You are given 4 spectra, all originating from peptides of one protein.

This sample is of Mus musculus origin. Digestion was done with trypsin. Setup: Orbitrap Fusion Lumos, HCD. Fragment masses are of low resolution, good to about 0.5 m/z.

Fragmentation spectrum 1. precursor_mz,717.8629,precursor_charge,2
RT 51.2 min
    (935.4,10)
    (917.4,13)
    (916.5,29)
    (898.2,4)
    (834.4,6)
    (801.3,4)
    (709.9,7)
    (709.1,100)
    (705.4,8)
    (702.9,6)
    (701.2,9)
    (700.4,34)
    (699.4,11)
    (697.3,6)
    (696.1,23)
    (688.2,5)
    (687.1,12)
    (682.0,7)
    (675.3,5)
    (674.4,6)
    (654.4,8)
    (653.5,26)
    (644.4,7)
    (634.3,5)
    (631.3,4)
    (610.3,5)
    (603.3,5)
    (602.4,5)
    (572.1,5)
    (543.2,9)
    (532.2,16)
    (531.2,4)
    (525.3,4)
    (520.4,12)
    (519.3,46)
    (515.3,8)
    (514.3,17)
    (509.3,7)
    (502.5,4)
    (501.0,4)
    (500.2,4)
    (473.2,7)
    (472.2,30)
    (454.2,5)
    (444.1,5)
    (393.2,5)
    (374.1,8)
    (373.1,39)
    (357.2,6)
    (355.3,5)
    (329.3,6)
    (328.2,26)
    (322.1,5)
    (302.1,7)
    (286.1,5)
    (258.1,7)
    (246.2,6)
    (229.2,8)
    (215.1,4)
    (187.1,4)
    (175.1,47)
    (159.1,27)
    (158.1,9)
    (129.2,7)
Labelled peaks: 175.1 is y1+; 519.3 is y5+; 634.3 is y6+; 705.4 is y7+; 834.4 is y8+; 935.4 is y9+; 653.5 is y12++; 500.2 is b4+; 801.3 is b7+; 916.5 is b8+; 158.1 is y1-NH3+; 215.1 is y2-NH3+; 302.1 is y3-NH3+; 472.2 is a4+; 709.1 is prec-H2O++; 520.4 is y5+ isotope; 917.4 is b8+ isotope
Assignment: ETLRTEADSISGR - 0.99

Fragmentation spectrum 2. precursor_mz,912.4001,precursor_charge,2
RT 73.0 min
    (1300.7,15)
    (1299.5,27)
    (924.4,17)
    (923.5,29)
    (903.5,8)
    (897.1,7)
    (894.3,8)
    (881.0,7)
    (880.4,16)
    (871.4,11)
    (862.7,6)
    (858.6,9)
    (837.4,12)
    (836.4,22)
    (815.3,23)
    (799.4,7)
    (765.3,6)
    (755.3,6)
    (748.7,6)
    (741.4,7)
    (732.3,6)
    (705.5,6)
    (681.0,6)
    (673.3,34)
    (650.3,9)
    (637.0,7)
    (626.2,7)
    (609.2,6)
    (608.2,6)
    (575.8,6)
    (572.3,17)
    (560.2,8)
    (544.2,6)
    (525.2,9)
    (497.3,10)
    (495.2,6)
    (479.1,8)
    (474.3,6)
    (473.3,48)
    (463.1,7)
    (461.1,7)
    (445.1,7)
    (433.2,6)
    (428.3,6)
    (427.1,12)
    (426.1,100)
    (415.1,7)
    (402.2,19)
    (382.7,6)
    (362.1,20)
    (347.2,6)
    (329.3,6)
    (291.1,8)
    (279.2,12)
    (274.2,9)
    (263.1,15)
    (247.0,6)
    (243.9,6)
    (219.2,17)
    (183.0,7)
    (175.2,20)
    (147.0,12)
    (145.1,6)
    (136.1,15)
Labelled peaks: 175.2 is y1+; 274.2 is y2+; 402.2 is y3+; 473.3 is y4+; 572.3 is y5+; 673.3 is y6+; 836.4 is y7+; 923.5 is y8+; 1299.5 is y11+; 650.3 is y11++; 279.2 is b2+; 426.1 is b3+; 525.2 is b4+; 626.2 is b5+; 741.4 is b6+; 608.2 is b5-H2O+; 903.5 is prec-H2O++; 427.1 is b3+ isotope; 474.3 is y4+ isotope; 837.4 is y7+ isotope; 924.4 is y8+ isotope; 1300.7 is y11+ isotope
Assignment: YDM[Oxidation]VTDC[Carbamidomethyl]SYTVAQVR - 0.99

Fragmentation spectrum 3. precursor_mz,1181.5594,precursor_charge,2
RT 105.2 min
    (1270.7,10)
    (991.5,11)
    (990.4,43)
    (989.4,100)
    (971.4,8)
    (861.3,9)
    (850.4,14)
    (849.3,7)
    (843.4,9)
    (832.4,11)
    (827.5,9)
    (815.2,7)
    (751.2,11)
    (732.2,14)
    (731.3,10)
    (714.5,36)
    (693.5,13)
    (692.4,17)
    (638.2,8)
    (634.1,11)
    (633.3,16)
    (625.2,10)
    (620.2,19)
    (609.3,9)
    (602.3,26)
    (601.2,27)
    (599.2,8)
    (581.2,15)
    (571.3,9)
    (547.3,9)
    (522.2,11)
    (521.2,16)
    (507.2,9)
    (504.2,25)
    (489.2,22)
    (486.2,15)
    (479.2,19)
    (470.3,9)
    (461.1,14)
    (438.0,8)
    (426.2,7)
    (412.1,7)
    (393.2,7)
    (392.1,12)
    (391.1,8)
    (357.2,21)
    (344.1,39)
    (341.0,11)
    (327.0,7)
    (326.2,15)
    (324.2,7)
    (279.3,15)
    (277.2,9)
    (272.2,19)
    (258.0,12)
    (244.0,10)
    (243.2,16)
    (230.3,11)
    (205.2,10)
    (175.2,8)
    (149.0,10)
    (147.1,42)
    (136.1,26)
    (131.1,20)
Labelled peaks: 147.1 is y1+; 391.1 is y3+; 504.2 is y4+; 633.3 is y5+; 989.4 is y8+; 1270.7 is y11+; 344.1 is b3+; 507.2 is b4+; 620.2 is b5+; 850.4 is b7+; 486.2 is y4-H2O+; 971.4 is y8-H2O+; 489.2 is b4-H2O+; 731.3 is b6-H2O+; 832.4 is b7-H2O+; 479.2 is a4+; 732.2 is y6+ or b6-NH3+; 136.1 is Y immonium; 990.4 is y8+ isotope
Assignment: EVDYLETQNPALPC[Carbamidomethyl]VELDEK - 0.99

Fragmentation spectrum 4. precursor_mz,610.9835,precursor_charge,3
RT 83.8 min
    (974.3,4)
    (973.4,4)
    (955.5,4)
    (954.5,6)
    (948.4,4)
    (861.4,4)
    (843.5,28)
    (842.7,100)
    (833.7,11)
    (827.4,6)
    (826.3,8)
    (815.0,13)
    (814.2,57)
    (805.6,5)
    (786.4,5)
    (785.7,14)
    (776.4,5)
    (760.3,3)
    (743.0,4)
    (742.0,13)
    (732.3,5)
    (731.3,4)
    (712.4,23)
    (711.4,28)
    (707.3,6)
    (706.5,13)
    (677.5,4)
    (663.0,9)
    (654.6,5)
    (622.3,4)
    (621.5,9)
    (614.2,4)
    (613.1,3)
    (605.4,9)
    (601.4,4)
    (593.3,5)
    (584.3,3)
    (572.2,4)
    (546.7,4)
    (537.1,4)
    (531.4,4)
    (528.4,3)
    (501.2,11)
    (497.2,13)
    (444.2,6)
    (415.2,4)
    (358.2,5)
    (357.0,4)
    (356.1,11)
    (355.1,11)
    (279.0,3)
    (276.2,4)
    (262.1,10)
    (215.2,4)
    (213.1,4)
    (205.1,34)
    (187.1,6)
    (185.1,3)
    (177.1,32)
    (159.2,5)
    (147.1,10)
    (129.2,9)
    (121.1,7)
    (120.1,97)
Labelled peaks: 147.1 is y1+; 276.2 is y2+; 444.2 is y4+; 501.2 is y5+; 614.2 is y6+; 711.4 is y7+; 356.1 is y7++; 826.3 is y8+; 954.5 is y9+; 528.4 is y10++; 621.5 is y11++; 706.5 is y13++; 742.0 is y14++; 785.7 is y15++; 814.2 is y16++; 842.7 is y17++; 205.1 is b2+; 262.1 is b3+; 776.4 is b8+; 129.2 is y1-H2O+; 187.1 is b2-H2O+; 177.1 is a2+; 120.1 is F immonium; 159.2 is W immonium
Assignment: FGGSAGLWTKDPLGPAEK - 0.99

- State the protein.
  Olfactomedin-like protein 3 (Olfml3, Q8BK62).

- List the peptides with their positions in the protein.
  ETLRTEADSISGR (74-86), EVDYLETQNPALPCVELDEK (93-112), YDMVTDCSYTVAQVR (129-143), FGGSAGLWTKDPLGPAEK (151-168).

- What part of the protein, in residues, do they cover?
  66 of its 406 residues (16%).